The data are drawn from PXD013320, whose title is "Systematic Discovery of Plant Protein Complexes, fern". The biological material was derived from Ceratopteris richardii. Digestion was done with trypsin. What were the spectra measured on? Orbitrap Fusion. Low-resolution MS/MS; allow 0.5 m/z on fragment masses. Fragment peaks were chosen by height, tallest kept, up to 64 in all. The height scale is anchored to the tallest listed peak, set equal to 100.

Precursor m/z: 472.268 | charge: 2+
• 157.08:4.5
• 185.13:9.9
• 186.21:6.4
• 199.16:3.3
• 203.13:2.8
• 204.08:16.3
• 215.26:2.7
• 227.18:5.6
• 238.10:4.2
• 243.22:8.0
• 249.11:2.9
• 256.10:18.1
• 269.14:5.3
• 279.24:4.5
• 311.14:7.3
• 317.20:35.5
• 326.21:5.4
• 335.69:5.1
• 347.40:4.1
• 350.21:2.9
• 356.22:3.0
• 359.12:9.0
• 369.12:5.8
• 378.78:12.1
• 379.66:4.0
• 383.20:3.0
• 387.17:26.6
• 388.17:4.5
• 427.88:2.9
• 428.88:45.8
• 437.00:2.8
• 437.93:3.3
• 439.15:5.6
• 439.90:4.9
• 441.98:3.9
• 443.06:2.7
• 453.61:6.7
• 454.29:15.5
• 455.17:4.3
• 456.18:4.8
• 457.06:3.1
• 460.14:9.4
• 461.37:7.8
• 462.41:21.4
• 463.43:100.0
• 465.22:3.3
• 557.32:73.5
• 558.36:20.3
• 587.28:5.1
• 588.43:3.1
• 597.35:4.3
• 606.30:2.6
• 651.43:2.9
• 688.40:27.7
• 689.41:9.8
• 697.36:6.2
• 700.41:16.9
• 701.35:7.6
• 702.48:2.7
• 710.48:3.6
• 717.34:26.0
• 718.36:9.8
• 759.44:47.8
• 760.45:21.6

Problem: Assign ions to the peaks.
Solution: a2 (157.08), b2 (185.13), b3-H2O (238.10), b3 (256.10), a4 (359.12), b4-H2O (369.12), b4 (387.17), b4 isotope (388.17), y8 2+ (428.88), a5 (456.18), p-H2O 2+ (463.43), y5 (557.32), y5 isotope (558.36), b6 (597.35), y6 (688.40), y6 isotope (689.41), b7 (710.48), y7 (759.44), y7 isotope (760.45)

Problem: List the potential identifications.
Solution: SPAMPILSK - 99%

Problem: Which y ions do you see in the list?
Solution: y5, y6, y7 and y8.